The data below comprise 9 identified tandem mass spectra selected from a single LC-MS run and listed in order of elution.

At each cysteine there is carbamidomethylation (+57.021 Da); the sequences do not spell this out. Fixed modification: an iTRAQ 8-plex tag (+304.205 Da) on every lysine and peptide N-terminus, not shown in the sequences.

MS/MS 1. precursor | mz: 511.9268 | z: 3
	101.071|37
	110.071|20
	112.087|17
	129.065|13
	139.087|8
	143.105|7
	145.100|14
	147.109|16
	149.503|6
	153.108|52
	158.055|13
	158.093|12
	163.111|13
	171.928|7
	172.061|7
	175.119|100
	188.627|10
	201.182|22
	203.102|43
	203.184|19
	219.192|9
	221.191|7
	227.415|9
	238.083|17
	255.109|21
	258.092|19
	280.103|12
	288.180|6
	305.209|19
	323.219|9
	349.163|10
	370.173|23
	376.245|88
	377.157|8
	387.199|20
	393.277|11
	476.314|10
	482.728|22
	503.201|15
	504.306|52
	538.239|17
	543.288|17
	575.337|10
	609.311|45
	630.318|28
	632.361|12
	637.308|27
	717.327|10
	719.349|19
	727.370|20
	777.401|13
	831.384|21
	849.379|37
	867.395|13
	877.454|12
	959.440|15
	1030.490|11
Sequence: AQAGANTRPCPS (almost certain, 99%)
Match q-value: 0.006 | Protein: Basement membrane-specific heparan sulfate proteoglycan core protein (A0A8C2SDJ3) | Residues whose order the peaks leave open: T7-C10, P11-S12
Identified fragments:
101.071  Q immonium
112.087  R-17 immonium
203.102  y2
305.209  intact tag
376.245  b1
476.314  a2
504.306  b2
575.337  b3
632.361  b4
717.327  y6
831.384  y7
959.440  y9
1030.490  y10

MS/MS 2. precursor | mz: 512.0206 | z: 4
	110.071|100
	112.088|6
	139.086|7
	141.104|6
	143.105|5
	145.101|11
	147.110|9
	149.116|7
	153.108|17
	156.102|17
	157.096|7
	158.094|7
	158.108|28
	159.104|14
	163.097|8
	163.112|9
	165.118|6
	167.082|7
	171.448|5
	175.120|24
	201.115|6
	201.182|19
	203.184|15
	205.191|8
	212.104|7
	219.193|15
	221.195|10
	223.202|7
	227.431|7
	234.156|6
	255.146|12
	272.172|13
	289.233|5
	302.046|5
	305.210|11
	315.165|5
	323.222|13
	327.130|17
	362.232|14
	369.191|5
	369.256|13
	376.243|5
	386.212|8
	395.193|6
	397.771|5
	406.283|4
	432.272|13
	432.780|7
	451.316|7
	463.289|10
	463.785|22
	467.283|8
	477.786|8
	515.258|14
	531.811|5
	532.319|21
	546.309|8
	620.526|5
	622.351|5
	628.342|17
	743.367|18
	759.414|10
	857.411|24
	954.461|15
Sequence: KGCHPNDIENPR (almost certain, 99%)
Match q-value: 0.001 | Residues whose order the peaks leave open: none
Identified fragments:
110.071  H immonium
112.088  R-17 immonium
158.094  y1-17
175.120  y1
255.146  y2-17
272.172  y2
305.210  intact tag
327.130  internal PND
369.191  y3-17
369.256  b1^2
386.212  y3
397.771  b2^2
477.786  b3^2
515.258  y4
546.309  b4^2
628.342  y5
743.367  y6
857.411  y7
954.461  y8

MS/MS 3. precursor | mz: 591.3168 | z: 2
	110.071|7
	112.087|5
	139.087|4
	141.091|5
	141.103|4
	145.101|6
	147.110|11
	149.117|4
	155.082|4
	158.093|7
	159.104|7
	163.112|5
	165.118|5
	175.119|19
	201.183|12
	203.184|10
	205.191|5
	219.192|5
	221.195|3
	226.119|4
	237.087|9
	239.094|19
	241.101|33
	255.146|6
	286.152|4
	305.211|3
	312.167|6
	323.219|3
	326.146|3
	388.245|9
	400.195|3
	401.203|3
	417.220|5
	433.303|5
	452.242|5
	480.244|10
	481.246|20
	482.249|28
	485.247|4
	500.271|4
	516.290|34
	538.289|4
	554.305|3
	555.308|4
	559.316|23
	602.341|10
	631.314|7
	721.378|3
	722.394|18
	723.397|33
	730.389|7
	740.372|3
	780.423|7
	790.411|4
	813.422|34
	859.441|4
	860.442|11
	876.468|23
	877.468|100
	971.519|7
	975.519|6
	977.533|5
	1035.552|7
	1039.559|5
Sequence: M(ox)VDVGGQR (highly likely, 90%)
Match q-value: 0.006 | Residues whose order the peaks leave open: G5-Q7
Identified fragments:
112.087  R-17 immonium
158.093  y1-17
175.119  y1
286.152  y2-17
305.211  intact tag
400.195  y4-17
417.220  y4
452.242  b1
516.290  y5
559.316  prec-64^2
602.341  b3-64
631.314  y6
730.389  y7

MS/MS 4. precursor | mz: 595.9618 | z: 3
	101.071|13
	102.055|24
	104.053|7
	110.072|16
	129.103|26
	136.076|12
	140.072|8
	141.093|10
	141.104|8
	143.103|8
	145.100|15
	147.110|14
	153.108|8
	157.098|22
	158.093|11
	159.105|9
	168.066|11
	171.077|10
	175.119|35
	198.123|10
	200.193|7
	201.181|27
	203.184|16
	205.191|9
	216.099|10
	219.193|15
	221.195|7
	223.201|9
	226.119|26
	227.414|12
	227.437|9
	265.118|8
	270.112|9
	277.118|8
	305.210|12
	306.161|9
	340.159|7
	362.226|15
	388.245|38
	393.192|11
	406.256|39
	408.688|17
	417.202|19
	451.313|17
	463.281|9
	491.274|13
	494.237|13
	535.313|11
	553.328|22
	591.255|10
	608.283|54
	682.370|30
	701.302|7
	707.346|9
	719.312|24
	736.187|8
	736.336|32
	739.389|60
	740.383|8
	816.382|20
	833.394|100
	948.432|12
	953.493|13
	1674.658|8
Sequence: TFEGVDPQNTSMR (almost certain, 99%)
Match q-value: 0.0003 | Protein: Rab GDP dissociation inhibitor (GDI1, A0A452E7R8) | Residues whose order the peaks leave open: none
Identified fragments:
101.071  Q immonium
102.055  E immonium
104.053  M immonium
129.103  internal GV-28
157.098  internal GV
158.093  y1-17
175.119  y1
198.123  internal PQ-28
216.099  internal NT
226.119  internal PQ
277.118  internal FE
306.161  y2
340.159  internal PQN
393.192  y3
406.256  b1
408.688  y7-17^2
417.202  y7^2
494.237  y4
535.313  b2-18
553.328  b2
591.255  y5-17
608.283  y5
682.370  b3
719.312  y6-17
736.336  y6
739.389  b4
816.382  y7-17
833.394  y7
948.432  y8
953.493  b6

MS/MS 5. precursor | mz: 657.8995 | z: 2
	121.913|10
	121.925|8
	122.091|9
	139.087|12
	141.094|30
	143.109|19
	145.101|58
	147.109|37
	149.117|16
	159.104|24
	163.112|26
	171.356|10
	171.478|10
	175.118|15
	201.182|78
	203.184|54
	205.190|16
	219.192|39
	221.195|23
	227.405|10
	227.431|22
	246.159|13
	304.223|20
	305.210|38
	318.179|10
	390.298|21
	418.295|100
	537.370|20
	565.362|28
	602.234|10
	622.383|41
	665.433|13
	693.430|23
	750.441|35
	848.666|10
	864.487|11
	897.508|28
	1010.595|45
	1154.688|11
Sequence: LFGAGGGK (almost certain, 99%)
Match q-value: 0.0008 | Protein: Charged multivesicular body protein 4B (CHMP4B, A0A452EQ33) | Residues whose order the peaks leave open: A4-G5
Identified fragments:
305.210  intact tag
390.298  a1
418.295  b1
537.370  a2
565.362  b2
622.383  b3
750.441  b5
864.487  b7
897.508  y7

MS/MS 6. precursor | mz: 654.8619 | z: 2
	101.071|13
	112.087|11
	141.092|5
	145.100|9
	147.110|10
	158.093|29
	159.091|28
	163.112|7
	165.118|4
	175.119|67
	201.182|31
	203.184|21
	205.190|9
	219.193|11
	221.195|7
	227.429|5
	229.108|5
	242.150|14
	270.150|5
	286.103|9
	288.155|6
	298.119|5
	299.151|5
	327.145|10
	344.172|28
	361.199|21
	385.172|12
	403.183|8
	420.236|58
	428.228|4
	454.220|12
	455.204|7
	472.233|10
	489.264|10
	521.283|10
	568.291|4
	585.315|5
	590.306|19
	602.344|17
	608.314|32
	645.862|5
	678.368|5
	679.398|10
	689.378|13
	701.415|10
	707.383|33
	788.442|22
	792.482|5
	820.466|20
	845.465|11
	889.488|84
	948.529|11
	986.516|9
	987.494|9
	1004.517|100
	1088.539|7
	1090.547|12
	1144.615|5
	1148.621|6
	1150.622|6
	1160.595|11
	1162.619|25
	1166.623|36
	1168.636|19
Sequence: DTSVLQWR (almost certain, 99%)
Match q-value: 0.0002 | Residues whose order the peaks leave open: none
Identified fragments:
101.071  Q immonium
112.087  R-17 immonium
158.093  y1-17
159.091  W immonium
175.119  y1
242.150  internal LQ
288.155  internal TSV
344.172  y2-17
361.199  y2
420.236  b1
428.228  internal LQW
472.233  y3-17
489.264  y3
521.283  b2
585.315  y4-17
590.306  b3-18
602.344  y4
608.314  b3
645.862  prec-18^2
689.378  b4-18
701.415  y5
707.383  b4
788.442  y6
792.482  a5
820.466  b5
889.488  y7
948.529  b6

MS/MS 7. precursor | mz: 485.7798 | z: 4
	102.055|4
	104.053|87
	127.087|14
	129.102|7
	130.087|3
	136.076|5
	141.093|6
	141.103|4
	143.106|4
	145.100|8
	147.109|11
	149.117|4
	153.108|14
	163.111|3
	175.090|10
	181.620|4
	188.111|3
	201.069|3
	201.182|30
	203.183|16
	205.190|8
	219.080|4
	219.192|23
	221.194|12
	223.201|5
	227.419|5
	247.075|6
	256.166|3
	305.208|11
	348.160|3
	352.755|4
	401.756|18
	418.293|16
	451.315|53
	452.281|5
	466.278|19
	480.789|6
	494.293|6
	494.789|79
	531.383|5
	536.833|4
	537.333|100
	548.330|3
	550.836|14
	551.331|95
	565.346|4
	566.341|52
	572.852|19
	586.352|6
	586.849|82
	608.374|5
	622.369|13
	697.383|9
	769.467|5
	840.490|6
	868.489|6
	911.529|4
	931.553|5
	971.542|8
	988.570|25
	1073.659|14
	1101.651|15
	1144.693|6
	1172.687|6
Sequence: LIRDEGLAAMDK (almost certain, 99%)
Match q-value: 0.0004 | Protein: Aspartyl/asparaginyl beta-hydroxylase (ASPH, A0A452GAT4) | Residues whose order the peaks leave open: R3-D4
Identified fragments:
102.055  E immonium
104.053  M immonium
219.080  internal MD-28
247.075  internal MD
256.166  internal LAA
401.756  b4^2
418.293  b1
451.315  y1
466.278  b5^2
494.789  b6^2
531.383  b2
548.330  y2-18
551.331  b7^2
566.341  y2
586.849  b8^2
622.369  b9^2
697.383  y3
931.553  b5
971.542  b6-17
988.570  b6
1073.659  a7
1101.651  b7
1144.693  a8
1172.687  b8

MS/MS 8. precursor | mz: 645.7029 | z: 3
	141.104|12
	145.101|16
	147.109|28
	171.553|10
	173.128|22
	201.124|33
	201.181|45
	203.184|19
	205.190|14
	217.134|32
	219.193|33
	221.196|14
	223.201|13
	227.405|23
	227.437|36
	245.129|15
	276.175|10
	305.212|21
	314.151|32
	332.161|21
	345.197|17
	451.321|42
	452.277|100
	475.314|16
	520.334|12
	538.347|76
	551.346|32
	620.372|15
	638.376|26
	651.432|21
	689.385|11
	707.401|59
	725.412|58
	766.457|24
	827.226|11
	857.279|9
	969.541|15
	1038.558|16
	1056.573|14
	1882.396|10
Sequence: FVSSPFSLDLSK (almost certain, 99%)
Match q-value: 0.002 | Residues whose order the peaks leave open: P5-F6
Identified fragments:
173.128  internal SL-28
201.124  internal SL
217.134  internal PF-28
245.129  internal PF
305.212  intact tag
314.151  internal SPF-18
332.161  internal SPF
451.321  y1
452.277  b1
520.334  y2-18
538.347  y2
551.346  b2
620.372  b3-18
638.376  b3
651.432  y3
707.401  b4-18
725.412  b4
766.457  y4
969.541  b6
1038.558  b7-18
1056.573  b7

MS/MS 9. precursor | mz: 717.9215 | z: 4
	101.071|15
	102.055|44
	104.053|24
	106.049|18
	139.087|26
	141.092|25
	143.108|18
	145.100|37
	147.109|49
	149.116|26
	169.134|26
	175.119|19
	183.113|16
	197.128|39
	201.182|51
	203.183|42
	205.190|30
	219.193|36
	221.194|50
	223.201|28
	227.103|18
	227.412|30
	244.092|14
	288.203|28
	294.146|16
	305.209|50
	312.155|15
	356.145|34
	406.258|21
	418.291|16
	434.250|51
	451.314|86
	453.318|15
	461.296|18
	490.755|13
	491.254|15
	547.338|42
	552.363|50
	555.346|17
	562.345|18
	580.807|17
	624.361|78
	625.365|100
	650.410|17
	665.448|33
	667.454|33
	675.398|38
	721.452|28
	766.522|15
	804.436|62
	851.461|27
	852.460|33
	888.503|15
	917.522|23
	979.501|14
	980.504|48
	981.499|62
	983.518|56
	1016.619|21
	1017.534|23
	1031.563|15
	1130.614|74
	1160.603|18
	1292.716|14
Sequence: ELQELNELFKPVVAAQK (highly likely, 90%)
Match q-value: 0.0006 | Residues whose order the peaks leave open: L8-V13, A15-Q16
Identified fragments:
101.071  Q immonium
102.055  E immonium
305.209  intact tag
406.258  a1
434.250  b1
451.314  y1
547.338  b2
562.345  y2-17
650.410  y3
675.398  b3
721.452  y4
804.436  b4
917.522  b5
1031.563  b6
1160.603  b7

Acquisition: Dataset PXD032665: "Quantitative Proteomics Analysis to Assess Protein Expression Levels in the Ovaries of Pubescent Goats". The sample analysed here came from Capra hircus. Ovarian proteins extracted, trypsin digested, iTRAQ labelled and pooled; Easy-nLC 1200 C18 nano-LC (60 min gradient) coupled to Orbitrap Exploris 480, nano-ESI positive, data-dependent acquisition with HCD. Sample conditions: strain: Anhui white goat; material: ovary; itraq mix: prepubertal and pubertal ovaries. Protease: trypsin.